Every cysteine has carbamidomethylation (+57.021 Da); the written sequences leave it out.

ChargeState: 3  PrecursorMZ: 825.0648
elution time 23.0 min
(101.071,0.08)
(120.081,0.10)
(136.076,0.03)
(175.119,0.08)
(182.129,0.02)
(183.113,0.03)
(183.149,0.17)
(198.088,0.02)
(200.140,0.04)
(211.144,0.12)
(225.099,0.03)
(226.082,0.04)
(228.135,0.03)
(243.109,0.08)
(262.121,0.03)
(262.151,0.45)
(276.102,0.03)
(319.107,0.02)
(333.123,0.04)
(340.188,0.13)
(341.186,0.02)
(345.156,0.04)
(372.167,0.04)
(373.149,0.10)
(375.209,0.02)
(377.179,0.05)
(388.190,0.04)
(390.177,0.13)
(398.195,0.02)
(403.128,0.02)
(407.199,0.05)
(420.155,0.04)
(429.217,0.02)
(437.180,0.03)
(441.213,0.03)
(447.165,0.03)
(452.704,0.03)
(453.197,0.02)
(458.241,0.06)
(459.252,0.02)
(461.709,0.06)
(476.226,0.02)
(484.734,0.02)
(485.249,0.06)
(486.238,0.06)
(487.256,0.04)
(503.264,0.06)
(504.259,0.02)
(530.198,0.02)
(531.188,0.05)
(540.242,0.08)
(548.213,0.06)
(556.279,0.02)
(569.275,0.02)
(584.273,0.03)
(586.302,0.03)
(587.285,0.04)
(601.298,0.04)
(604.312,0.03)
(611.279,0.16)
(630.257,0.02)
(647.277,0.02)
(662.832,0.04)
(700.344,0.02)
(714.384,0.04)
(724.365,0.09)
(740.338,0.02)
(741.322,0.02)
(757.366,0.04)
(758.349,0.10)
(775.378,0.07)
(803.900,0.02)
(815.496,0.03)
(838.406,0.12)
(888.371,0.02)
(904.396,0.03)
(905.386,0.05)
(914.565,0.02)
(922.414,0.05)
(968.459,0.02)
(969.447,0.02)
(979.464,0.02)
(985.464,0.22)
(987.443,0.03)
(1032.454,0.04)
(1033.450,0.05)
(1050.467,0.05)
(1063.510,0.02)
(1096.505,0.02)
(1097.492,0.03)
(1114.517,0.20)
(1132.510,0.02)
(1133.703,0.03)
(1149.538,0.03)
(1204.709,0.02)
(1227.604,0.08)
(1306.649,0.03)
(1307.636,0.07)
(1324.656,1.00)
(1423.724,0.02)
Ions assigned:
175.119 y1 +R
262.151 y2 +S
377.179 y3 +D
540.242 y4 +Y
611.279 y5 +A
724.365 y6 +L
838.406 y7 +N
1114.517 y9 +EF
1227.604 y10 +L
1324.656 y11 +P
662.832 y11²⁺
1423.724 y12 +V
243.109 b2 +QN
390.177 b3 +F
503.264 b4 +I
604.312 b5 +T
775.378 b7 +NG
922.414 b8 +M[+15.9949]
1050.467 b9 +Q
1149.538 b10 +V
1096.505 y9-H2O
1097.492 y9-NH3
1306.649 y11-H2O
1307.636 y11-NH3
225.099 b2-H2O
226.082 b2-NH3
372.167 b3-H2O
373.149 b3-NH3
485.249 b4-H2O
486.238 b4-NH3
586.302 b5-H2O
587.285 b5-NH3
700.344 b6-H2O
757.366 b7-H2O
758.349 b7-NH3
904.396 b8-H2O
905.386 b8-NH3
1032.454 b9-H2O
1033.450 b9-NH3
1132.510 b10-NH3
101.071 a1
183.149 PL-CO internal
200.140 QV-CO internal
211.144 PL internal
228.135 QV internal
262.121 NF internal
276.102 M[+15.9949]Q internal
319.107 NGM[+15.9949] internal
333.123 GM[+15.9949]Q internal
340.188 PLE internal
420.155 TNGM[+15.9949] internal
447.165 NGM[+15.9949]Q internal
487.256 PLEF internal
601.298 PLEFN internal
714.384 PLEFNL internal
120.081 immonium F
136.076 immonium Y
Matches:
  QNFITNGM[+15.9949]QVPLEFNLAYDSR	0.99
PTMs: oxidation on M8
Chemical formula: C109H165N29O35S
Monoisotopic mass: 2472.1744 Da
Precursor error: -0.7 ppm
Intensity explained: 77%
Bonds covered: 17 of 20
From protein: Lipoprotein-related protein (VC_1064, Q9KT41)
Position in protein: 73-93
Taxon: Vibrio cholerae
Measured neutral mass: 2472.173 Da

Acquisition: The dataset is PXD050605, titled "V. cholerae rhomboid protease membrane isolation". Sample organism: Vibrio cholerae O1 biovar El Tor str. N16961. The sample: strain: N16961; material: membrane fraction; fraction: gel band 10. Digestion protease: trypsin. Instrument of acquisition: Orbitrap Fusion Lumos.